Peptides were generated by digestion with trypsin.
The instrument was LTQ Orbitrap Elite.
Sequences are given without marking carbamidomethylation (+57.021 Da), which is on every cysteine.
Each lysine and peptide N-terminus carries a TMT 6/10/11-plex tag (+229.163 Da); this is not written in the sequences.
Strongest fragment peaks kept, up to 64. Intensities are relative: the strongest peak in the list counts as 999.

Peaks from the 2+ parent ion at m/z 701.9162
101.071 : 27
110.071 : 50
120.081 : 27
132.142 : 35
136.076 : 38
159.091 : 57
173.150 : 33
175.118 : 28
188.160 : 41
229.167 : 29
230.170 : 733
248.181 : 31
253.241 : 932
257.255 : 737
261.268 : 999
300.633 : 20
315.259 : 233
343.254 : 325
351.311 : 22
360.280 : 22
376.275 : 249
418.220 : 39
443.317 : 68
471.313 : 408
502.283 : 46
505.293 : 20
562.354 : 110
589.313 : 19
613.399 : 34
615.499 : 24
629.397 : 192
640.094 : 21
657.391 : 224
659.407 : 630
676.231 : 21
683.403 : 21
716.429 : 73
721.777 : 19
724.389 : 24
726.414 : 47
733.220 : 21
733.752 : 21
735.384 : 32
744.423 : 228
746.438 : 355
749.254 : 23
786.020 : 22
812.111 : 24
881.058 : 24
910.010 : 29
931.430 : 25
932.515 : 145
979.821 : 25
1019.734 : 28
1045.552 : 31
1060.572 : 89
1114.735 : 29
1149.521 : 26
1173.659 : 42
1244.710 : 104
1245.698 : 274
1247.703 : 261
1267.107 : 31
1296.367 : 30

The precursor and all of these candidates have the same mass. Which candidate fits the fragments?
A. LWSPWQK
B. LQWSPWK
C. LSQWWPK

Candidate B. In terms of matched b and y ions, the counts are 3 for A, 10 for B and 5 for C.

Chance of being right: 0.99
Fragment annotation:
- tag ion, 230.170
- y3, 659.407
- b2, 471.313
- y4, 746.438
- b1, 343.254
- y1, 376.275
- a1, 315.259
- b4, 744.423
- b3, 657.391
- a3, 629.397
- y5, 932.515
- y2, 562.354
- y6, 1060.572
- a4, 716.429
- a2, 443.317
- W immonium, 159.091
- b4-H2O, 726.414
- Q immonium, 101.071